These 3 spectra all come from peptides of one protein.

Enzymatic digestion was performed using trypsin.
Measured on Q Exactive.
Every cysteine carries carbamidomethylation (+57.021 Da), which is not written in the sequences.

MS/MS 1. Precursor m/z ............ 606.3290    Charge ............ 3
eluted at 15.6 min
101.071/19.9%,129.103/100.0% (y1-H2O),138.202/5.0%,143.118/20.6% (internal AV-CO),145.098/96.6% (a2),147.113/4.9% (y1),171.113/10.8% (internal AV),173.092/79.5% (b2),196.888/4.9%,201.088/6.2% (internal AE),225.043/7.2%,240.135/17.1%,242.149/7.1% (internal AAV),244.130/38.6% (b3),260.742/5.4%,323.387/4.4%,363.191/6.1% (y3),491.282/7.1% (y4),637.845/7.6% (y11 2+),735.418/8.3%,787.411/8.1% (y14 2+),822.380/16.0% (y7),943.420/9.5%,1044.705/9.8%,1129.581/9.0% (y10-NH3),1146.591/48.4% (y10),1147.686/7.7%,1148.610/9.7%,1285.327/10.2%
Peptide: TAAVAEKPVKDTDKTDK
Conf.: 0.99

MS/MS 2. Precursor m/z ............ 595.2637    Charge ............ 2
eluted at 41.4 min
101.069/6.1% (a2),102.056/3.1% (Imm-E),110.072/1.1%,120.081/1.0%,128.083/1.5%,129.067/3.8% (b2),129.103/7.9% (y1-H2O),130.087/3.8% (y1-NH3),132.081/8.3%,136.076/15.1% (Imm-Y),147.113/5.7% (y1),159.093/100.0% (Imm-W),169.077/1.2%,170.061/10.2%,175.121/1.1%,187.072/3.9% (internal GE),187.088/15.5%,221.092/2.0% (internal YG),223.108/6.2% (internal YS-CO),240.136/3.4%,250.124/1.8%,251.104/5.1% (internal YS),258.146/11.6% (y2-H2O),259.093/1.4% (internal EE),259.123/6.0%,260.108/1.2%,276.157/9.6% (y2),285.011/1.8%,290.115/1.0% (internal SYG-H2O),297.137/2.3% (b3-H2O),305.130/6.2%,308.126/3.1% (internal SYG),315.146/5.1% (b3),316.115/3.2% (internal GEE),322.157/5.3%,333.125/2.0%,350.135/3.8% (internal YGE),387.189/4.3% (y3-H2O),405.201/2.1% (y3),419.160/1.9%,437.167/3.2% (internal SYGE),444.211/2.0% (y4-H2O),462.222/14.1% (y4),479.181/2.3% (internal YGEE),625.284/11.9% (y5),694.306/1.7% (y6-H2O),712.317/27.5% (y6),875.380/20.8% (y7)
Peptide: GAWYSYGEEK
Conf.: 0.99

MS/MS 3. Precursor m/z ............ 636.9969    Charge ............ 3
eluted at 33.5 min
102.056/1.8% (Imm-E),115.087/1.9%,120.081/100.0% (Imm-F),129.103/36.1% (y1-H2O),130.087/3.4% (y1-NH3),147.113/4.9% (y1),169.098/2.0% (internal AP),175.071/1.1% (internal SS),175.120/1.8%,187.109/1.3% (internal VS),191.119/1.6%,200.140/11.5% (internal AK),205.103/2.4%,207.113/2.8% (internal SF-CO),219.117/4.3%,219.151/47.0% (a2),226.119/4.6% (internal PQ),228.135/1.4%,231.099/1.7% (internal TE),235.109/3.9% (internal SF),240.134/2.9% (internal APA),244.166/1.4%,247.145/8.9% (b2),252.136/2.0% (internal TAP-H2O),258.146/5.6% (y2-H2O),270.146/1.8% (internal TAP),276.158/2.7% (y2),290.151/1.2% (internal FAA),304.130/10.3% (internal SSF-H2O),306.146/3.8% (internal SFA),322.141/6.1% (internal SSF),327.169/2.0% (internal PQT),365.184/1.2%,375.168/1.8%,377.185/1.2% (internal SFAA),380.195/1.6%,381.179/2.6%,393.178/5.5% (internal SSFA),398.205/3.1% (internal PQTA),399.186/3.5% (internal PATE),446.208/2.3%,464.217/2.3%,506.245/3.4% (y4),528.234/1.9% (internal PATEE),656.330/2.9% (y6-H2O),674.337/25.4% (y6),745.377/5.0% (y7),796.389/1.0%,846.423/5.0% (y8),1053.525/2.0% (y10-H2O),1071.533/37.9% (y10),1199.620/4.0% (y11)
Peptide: FVSSFAAKPQTAPATEEK
Conf.: 0.99

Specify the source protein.
Protein RecA (recA, A0A0B7H0C5, Treponema phagedenis).

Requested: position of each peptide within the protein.
GAWYSYGEEK (302-311), FVSSFAAKPQTAPATEEK (347-364), TAAVAEKPVKDTDKTDK (366-382).

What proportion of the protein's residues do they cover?
Covered: 45 of 419 residues = 11%.